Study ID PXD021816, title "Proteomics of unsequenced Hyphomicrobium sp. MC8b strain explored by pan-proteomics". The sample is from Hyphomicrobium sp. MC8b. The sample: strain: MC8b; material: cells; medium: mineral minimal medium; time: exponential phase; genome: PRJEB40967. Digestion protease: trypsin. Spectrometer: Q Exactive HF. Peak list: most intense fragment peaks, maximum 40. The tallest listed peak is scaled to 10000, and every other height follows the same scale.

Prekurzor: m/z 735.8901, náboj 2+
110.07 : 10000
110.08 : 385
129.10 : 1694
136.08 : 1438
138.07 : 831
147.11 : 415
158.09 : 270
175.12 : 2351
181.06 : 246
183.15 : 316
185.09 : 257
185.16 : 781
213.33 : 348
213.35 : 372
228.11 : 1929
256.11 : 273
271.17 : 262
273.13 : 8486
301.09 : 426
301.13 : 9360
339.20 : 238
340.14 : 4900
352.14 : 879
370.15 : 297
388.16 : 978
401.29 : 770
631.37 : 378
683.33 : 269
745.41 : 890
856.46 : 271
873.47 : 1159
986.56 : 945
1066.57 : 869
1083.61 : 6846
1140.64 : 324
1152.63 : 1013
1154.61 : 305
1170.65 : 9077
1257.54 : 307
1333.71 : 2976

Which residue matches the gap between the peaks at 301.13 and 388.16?
The separation is 87.03, consistent with serine (S) at residue mass 87.03.

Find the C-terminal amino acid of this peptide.
R, arginine.

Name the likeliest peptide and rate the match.
HYSPLQNTEIIR
ID confidence: 99%
Also possible: none in contention

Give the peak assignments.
[(175.12, "y1"), (401.29, "y3"), (631.37, "y5"), (745.41, "y6"), (873.47, "y7"), (986.56, "y8"), (1083.61, "y9"), (1170.65, "y10"), (1333.71, "y11"), (301.13, "b2"), (388.16, "b3"), (158.09, "y1-NH3"), (271.17, "y2-NH3"), (856.46, "y7-NH3"), (1066.57, "y9-NH3"), (1152.63, "y10-H2O"), (370.15, "b3-H2O"), (273.13, "a2"), (185.09, "internal-SP"), (339.20, "internal-PLQ"), (683.33, "internal-PLQNTE"), (110.07, "immonium H"), (136.08, "immonium Y")]